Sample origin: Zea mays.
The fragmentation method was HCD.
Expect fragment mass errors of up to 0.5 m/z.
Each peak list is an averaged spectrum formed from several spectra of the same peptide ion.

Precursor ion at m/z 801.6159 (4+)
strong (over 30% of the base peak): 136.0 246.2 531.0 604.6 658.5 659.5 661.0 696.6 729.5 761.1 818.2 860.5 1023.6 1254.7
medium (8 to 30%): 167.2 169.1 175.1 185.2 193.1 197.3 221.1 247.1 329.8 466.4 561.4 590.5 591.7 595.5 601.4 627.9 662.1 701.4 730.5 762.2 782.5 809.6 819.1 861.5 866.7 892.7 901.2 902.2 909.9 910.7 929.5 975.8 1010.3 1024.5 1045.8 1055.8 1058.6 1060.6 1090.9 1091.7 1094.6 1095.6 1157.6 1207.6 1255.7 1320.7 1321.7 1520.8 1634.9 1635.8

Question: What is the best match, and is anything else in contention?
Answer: RYMHLTEEFLAENPSMC(+57.02)AYMAPSLDAR 0.99

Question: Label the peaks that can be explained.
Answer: 175.1 y1+ | 246.2 y2+ | 561.4 y5+ | 658.5 y6+ | 329.8 y6++ | 729.5 y7+ | 860.5 y8+ | 1023.6 y9+ | 1094.6 y10+ | 1254.7 y11+ | 627.9 y11++ | 701.4 b5+ | 466.4 b7++ | 1060.6 b8+ | 531.0 b8++ | 1207.6 b9+ | 604.6 b9++ | 1320.7 b10+ | 661.0 b10++ | 696.6 b11++ | 1520.8 b12+ | 761.1 b12++ | 1634.9 b13+ | 818.2 b13++ | 866.7 b14++ | 909.9 b15++ | 975.8 b16++ | 1055.8 b17++ | 1090.9 b18++ | 901.2 b15-H2O++ | 136.0 imm(Y) | 659.5 y6+ isotope | 730.5 y7+ isotope | 861.5 y8+ isotope | 1024.5 y9+ isotope | 1095.6 y10+ isotope | 1255.7 y11+ isotope | 1321.7 b10+ isotope | 1635.8 b13+ isotope

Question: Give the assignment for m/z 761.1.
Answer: m/z 761.1 is b12++: the first 12 residues (RYMHLTEEFLAE), charge 2+.

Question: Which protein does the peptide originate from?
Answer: Chalcone synthase C2 (C2, P24825), residues 72 to 98.

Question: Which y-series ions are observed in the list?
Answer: y1, y2, y5, y6, y7, y8, y9, y10 and y11.

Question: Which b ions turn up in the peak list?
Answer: b5, b7, b8, b9, b10, b11, b12, b13, b14, b15, b16, b17 and b18.